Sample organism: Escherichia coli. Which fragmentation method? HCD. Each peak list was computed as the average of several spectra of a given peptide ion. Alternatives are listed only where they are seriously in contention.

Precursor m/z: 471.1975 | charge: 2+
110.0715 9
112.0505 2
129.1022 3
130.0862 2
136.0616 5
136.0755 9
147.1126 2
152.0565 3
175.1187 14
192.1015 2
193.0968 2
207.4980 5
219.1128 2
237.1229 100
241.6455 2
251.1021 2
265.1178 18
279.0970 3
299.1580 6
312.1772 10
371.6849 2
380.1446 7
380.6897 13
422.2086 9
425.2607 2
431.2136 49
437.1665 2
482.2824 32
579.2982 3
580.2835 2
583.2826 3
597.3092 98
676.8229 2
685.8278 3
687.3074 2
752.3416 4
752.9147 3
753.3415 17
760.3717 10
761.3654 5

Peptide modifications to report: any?
Yes (phosphorylation on T1).

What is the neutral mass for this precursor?
Using (m/z − 1.00728) × 2, the mass is 940.380 Da.

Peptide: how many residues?
Peptide length = 7 residues.

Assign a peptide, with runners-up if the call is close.
T(ph)YDGIHR [confident]

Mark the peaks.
[(175.1187, "y1"), (312.1772, "y2"), (425.2607, "y3"), (482.2824, "y4"), (241.6455, "y4²⁺"), (597.3092, "y5"), (299.1580, "y5²⁺"), (760.3717, "y6"), (380.6897, "y6²⁺"), (579.2982, "y5-H2O"), (580.2835, "y5-NH3"), (371.6849, "y6-H2O²⁺"), (422.2086, "precursor-H3PO4²⁺"), (251.1021, "int(YD-CO)"), (279.0970, "int(YD)"), (110.0715, "imm(H)"), (136.0755, "imm(Y)"), (761.3654, "y6 M+1")]

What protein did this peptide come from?
Peroxiredoxin Bcp (bcp, P0AE52), residues 115 to 121.

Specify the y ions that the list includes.
y1, y2, y3, y4, y5 and y6.

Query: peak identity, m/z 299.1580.
Ion: y5²⁺. m/z: 299.1580. Corresponds to the last 5 residues (DGIHR), charge 2+.